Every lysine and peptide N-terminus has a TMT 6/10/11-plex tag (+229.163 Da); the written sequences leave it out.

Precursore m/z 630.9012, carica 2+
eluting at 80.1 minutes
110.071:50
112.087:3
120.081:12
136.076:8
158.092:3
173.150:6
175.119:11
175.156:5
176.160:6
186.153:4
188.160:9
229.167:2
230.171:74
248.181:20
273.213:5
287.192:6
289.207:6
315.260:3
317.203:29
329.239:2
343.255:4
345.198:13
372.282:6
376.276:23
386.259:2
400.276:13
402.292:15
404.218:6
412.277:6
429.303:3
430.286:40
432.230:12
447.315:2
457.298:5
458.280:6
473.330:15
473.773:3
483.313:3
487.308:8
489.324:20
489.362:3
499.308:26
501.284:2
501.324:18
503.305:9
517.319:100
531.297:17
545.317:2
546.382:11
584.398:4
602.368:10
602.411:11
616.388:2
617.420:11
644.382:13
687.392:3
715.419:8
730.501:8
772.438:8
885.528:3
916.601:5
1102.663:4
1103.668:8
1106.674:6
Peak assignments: whole tag (230.171), a1 (317.203), b1 (345.198), y1 (376.276), b2 (432.230), y2 (489.362), a3 (503.305), b3 (531.297), y3 (546.382), a4 (616.388), y4 (617.420), b4 (644.382), b5 (715.419), y5 (730.501), b6 (772.438), b7 (885.528), y7 (916.601)
Peptide call: DSVLAGLK, 0.99
PTMs: only the fixed ones
Molecular formula: C51[13C]8H103N11[15N]2O16
Mass error: +1.9 ppm
Bond coverage: 7 of 7
Precursor neutral mass: 1259.788 Da

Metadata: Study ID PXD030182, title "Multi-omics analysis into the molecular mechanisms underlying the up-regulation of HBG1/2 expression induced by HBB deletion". Sample origin: Homo sapiens. Sample details: strain: HUDEP2; material: cells; mixed conditions: wild type and HBB knockout. Digestion: trypsin. Data were collected with HCD fragmentation on LTQ Orbitrap.